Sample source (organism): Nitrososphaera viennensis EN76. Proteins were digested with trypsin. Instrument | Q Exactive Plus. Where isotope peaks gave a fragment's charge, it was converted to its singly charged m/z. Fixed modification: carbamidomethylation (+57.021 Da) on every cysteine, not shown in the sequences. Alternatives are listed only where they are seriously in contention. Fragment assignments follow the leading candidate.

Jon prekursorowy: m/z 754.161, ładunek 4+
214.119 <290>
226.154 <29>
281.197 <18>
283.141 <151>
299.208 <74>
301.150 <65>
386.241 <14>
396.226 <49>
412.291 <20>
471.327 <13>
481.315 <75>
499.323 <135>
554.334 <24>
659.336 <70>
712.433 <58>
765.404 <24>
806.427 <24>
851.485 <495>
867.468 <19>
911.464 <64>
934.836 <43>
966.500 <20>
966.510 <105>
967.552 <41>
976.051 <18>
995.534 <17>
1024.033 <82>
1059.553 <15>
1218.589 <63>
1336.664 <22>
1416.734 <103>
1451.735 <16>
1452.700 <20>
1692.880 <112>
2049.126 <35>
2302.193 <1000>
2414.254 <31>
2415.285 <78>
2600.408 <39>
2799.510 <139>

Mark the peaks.
- 851.49: y7
- 966.51: y8
- 1218.59: y10
- 659.34: y11^2
- 1416.73: y12
- 765.40: y13^2
- 1692.88: y14
- 911.46: y15^2
- 1024.03: y17^2
- 1059.55: y18^2
- 2302.19: y20
- 2415.29: y21
- 2600.41: y23
- 867.47: y23^3
- 214.12: b2
- 301.15: b3
- 712.43: b7
- 967.55: b10
- 283.14: b3-H2O
- 396.23: b4-H2O
- 226.15: int PK
- 299.21: int IGK
- 386.24: int SIGK
- 412.29: int IGKL

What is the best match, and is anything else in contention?
NVSIGKLPSAPKEYIVVHDDPTRPQPR
Match confidence: near certain
Competing matches: none

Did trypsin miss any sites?
Missed after K6 and K12; count 2.

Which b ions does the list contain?
b2, b3, b7 and b10.

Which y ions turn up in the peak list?
y7, y8, y10, y11, y12, y13, y14, y15, y17, y18, y20, y21 and y23.

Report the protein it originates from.
aspartate-semialdehyde dehydrogenase (asd, A0A060HJF8), residues 276 to 302.